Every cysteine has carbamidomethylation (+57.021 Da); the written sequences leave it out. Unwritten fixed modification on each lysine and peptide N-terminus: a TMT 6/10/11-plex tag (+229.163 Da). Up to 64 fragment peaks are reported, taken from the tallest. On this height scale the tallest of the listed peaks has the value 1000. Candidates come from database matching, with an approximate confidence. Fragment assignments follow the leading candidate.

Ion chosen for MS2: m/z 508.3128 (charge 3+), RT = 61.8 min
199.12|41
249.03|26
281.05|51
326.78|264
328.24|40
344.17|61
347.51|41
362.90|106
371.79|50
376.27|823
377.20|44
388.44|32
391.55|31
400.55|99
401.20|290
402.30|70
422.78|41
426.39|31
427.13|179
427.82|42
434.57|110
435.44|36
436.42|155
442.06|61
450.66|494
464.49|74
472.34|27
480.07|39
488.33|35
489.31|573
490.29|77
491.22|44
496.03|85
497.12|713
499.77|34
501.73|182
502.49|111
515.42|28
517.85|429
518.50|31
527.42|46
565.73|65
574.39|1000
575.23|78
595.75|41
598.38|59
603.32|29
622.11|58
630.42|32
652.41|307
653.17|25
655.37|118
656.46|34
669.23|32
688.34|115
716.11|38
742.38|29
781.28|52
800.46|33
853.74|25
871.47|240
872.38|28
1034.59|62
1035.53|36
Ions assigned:
376.27: y1
489.31: y2
652.41: y3
326.78: y3^2+
434.57: y5^2+
527.42: b3
598.38: b4
655.37: b5
328.24: b5^2+
742.38: b6
371.79: b6^2+
871.47: b7
436.42: b7^2+
1034.59: b8
517.85: b8^2+
574.39: b9^2+
472.34: y2-17
362.90: b6-18^2+
427.13: b7-18^2+
377.20: y1 isotope
490.29: y2 isotope
656.46: b5 isotope
872.38: b7 isotope
1035.53: b8 isotope
Matches:
1) ALLAGSEYLK, probability 99%
Mods: only the fixed ones
Chemical formula: C65[13C]8H121N13[15N]2O19
Calculated monoisotopic mass: 1521.9172 Da
Mass error: -0.4 ppm
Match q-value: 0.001
Specificity: one end was not made by the enzyme
Order not shown by the fragments: A1-L3

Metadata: Organisms in this study: Homo sapiens and Mus musculus. The study asks how the CTLH (GID) ubiquitin ligase complex, directed by YPEL5, eliminates RNA-regulatory proteins during late erythropoiesis. These runs are the 12 basic reversed-phase fractions of one TMT-multiplexed proteomics experiment on sorted blood reticulocytes, apparently comparing mice deficient in UBE2H or MAEA (CTLH pathway components) with controls. Sample conditions: material: sorted blood reticulocytes; method: TMT multiplexed, SPS-MS3 with FAIMS; fraction: BPRP fraction 04. The digest was prepared with trypsin. Spectra were acquired by CID fragmentation. Low-resolution MS/MS; allow 0.5 m/z on fragment masses.